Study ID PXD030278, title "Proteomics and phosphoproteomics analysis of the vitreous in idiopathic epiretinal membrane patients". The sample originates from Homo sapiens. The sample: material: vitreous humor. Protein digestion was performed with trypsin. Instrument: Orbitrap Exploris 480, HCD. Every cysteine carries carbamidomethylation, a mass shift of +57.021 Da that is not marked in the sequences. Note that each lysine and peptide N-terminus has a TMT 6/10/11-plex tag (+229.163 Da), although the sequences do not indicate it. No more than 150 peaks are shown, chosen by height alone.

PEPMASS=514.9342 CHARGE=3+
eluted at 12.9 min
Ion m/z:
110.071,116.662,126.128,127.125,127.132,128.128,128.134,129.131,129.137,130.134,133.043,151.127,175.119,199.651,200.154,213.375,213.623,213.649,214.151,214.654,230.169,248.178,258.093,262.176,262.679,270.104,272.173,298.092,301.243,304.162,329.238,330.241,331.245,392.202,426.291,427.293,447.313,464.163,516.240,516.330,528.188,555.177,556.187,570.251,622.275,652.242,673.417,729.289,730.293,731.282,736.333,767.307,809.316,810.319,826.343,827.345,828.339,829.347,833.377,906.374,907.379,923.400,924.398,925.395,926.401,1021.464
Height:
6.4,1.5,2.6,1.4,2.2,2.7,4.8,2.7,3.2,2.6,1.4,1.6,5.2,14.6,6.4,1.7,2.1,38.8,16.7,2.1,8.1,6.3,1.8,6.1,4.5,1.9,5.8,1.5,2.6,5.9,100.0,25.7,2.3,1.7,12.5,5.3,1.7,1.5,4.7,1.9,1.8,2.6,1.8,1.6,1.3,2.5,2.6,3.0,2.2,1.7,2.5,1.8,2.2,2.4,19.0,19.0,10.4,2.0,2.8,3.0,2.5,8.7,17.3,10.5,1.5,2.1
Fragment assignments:
| m/z | ion |
|---|---|
| 110.071 | immonium H |
| 126.128 | reporter ion |
| 127.125 | reporter ion |
| 127.132 | reporter ion |
| 128.128 | reporter ion |
| 128.134 | reporter ion |
| 129.131 | reporter ion |
| 129.137 | reporter ion |
| 130.134 | reporter ion |
| 133.043 | immonium C(cam) |
| 175.119 | y1 |
| 230.169 | intact tag |
| 258.093 | PC internal |
| 272.173 | y2 |
| 301.243 | a1 |
| 329.238 | b1 |
| 330.241 | b1 isotope |
| 331.245 | b1 2nd isotope |
| 392.202 | y3-17 |
| 426.291 | b2 |
| 427.293 | b2 isotope |
| 555.177 | PCCH internal |
| 729.289 | y5 |
| 730.293 | y5 isotope |
| 809.316 | y6-17 |
| 826.343 | y6 |
| 827.345 | y6 isotope |
| 906.374 | y7-17 |
| 907.379 | y7-17 isotope |
| 923.400 | y7 |
First choice: VPPPPPCCHPR [0.99]
PTMs: only the fixed ones
Molecular formula: C65[13C]4H108N19[15N]O16S2
Theoretical neutral mass: 1541.7798 Da
Intensity explained: 58%
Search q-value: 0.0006